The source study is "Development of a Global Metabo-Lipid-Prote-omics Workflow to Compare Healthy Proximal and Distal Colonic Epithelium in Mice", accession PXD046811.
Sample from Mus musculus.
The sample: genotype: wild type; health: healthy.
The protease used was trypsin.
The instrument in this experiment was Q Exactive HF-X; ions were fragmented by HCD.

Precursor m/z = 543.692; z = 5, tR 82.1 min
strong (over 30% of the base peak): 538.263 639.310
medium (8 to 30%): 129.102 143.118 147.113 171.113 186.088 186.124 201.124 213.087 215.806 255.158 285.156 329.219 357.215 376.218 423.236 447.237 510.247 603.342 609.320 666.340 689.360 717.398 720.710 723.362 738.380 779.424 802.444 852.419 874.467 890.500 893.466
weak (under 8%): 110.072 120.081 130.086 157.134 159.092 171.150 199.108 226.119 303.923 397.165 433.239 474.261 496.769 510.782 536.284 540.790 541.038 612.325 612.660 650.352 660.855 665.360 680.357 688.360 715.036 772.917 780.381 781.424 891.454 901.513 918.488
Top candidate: VSGLPTPDLSWQLDGKPIRPDSAHK
Chance of being right: 0.90
Mods: none | Molecular formula: C121H192N34O37 | Explained intensity: 21% | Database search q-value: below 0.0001 | Precursor neutral mass: 2713.424 Da | Order not shown by the fragments: V1-L4, P5-T6, D8-L9, G15-K16, P17-H24
Fragment ions:
- immonium H, 110.072
- y1-H2O, 129.102
- y1-NH3, 130.086
- y1, 147.113
- immonium W, 159.092
- b3-H2O, 226.119
- a4, 329.219
- b4, 357.215
- y9 2+, 510.782
- y11 2+, 603.342
- y16 3+, 612.325
- y16 3+ iso1, 612.660
- y12 2+, 660.855
- y18 3+, 688.360
- y13 2+, 717.398
- y19 3+, 720.710
- y14-NH3 2+, 772.917
- y14 2+, 781.424
- y15 2+, 874.467
Another precursor seems to contribute: VC[Carbamidomethyl]HLVGINVTDFTR, charge 3, m/z 544.29; its peaks: b3 397.165, y3 423.236, b4 510.247, y4 538.263, b5 609.320, y5 639.310, b6 666.340, y6 738.380, b7 779.424, y7 852.419, b8 893.466